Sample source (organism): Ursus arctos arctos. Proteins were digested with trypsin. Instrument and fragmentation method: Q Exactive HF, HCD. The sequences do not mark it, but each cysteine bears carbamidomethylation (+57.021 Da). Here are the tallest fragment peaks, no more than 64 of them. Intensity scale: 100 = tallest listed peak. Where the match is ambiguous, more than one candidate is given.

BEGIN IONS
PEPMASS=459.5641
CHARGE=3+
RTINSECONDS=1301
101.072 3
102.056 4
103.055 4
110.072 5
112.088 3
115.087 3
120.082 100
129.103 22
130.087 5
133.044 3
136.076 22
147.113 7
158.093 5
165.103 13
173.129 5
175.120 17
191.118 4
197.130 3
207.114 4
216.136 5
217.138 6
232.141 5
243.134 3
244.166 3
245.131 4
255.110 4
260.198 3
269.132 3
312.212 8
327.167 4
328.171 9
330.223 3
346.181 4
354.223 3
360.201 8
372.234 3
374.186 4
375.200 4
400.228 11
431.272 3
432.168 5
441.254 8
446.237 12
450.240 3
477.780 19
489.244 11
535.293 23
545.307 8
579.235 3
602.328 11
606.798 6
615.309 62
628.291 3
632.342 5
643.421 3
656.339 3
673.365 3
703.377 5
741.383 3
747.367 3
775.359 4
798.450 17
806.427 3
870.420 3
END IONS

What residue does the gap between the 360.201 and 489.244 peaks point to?
The separation is 129.043, consistent with glutamate (E) at residue mass 129.043.

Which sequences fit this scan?
FCDRPVLENAR
Probability: 99%

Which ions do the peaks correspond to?
102.056 imm E | 112.088 imm R-NH3 | 120.082 imm F | 133.044 imm C(cam) | 158.093 y1-NH3 | 175.120 y1 | 197.130 internal PV | 243.134 internal LE | 360.201 y3 | 432.168 internal CDR | 477.780 y8^2 | 489.244 y4 | 535.293 y9^2 | 579.235 b4 | 602.328 y5 | 606.798 y10-NH3^2 | 615.309 y10^2 | 747.367 a6 | 775.359 b6 | 798.450 y7

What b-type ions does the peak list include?
b4 and b6.

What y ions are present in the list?
y1, y3, y4, y5, y7, y8, y9 and y10.